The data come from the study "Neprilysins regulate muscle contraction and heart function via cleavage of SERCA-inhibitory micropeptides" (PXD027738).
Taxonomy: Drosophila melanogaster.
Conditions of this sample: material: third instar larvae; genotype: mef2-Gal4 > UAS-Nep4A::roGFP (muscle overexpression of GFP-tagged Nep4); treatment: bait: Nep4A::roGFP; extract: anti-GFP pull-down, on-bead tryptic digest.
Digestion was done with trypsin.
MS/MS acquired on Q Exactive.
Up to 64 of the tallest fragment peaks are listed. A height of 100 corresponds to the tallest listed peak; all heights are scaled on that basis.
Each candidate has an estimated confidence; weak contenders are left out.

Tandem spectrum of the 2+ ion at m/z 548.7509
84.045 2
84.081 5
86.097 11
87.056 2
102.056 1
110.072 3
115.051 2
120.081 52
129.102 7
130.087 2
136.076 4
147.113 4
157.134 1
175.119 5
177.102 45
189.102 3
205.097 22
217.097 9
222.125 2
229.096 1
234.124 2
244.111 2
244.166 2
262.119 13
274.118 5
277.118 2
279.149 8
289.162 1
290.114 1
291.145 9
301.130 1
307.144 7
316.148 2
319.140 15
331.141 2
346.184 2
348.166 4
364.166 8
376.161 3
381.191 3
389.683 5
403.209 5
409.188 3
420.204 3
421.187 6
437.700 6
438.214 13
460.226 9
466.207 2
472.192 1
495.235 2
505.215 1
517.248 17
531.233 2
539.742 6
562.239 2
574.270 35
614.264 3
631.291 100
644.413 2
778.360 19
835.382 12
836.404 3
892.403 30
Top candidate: GFGGFGGGGGGGGR (confidence 99%)
Modifications: none
Elemental formula: C46H65N17O15
Precursor error: +2.4 ppm
Explained intensity: 77%
Cleavages seen: 11 of 13
Protein match: GEO11429p1 (Dmel\CG17107, Q9VKS2)
Residues: 23-36
Taxon: Drosophila melanogaster
Order taken from the database: G1-F2
Explained peaks: {"GG-CO internal": 87.06, "GG internal": 115.05, "F immonium": 120.08, "y1": 175.12, "a2": 177.10, "b2": 205.10, "a3": 234.12, "b3-H2O": 244.11, "b3": 262.12, "y3": 289.16, "a4": 291.15, "b4-H2O": 301.13, "y9^2": 316.15, "b4": 319.14, "y4": 346.18, "y10^2": 389.68, "y5": 403.21, "FGGF internal": 409.19, "a5": 438.21, "y6": 460.23, "b5": 466.21, "b6-H2O": 505.22, "y7": 517.25, "prec-H2O^2": 539.74, "b7-H2O": 562.24, "y8": 574.27, "y9-NH3": 614.26, "y9": 631.29, "y10": 778.36, "y11": 835.38, "y12": 892.40}